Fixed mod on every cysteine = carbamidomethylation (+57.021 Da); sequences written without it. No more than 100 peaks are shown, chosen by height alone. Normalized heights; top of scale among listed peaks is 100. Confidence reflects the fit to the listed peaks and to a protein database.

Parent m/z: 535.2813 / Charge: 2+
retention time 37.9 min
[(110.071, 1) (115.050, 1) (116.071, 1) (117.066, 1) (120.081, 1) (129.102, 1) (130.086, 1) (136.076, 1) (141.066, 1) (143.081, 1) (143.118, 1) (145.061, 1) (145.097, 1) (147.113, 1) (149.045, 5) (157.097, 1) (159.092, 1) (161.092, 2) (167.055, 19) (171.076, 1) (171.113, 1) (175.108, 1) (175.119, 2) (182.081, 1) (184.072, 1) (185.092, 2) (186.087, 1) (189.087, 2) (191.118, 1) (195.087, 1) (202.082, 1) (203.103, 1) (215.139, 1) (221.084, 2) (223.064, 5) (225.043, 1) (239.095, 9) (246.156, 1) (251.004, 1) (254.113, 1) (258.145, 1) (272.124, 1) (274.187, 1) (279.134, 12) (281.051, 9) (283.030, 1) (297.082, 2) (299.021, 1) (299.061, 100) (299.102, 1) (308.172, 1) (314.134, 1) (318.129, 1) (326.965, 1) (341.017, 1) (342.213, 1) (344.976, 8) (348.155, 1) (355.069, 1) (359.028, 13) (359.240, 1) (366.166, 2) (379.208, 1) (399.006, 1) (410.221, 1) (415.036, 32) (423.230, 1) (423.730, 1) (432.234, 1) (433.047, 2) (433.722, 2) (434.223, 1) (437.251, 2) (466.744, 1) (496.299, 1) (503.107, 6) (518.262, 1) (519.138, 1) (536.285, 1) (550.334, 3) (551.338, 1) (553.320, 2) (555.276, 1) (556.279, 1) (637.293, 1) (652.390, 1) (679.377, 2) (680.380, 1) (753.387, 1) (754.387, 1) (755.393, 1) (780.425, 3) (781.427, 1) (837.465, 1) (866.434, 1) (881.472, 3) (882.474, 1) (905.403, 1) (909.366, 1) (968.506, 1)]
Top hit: TSTTELYVR - 90%
Modifications: none
Elemental formula: C46H76N12O17
Matched intensity: 9%
Backbone bonds with an ion: 8 of 8
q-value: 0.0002
Protein's organism: Phaffia rhodozyma
Observed mass: 1068.548 Da
Order not shown by the fragments: none
Marked peaks:
  136.076 immonium Y
  161.092 a2
  171.076 b2-H2O
  175.119 y1
  189.087 b2
  272.124 b3-H2O
  274.187 y2
  432.234 y7-H2O++
  437.251 y3
  550.334 y4
  551.338 y4 iso1
  679.377 y5
  680.380 y5 iso1
  780.425 y6
  781.427 y6 iso1
  881.472 y7
  882.474 y7 iso1
  968.506 y8

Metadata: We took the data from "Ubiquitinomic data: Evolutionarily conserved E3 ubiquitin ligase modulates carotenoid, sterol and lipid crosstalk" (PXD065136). The sample was sourced from Phaffia rhodozyma. Sample conditions: strain: CBS 6938; genotype: wild type; material: cells; time: 12 h culture; extract: K-ε-GG ubiquitin remnant peptide enrichment. The digesting enzyme was trypsin. Which instrument and fragmentation? Q Exactive HF-X and HCD.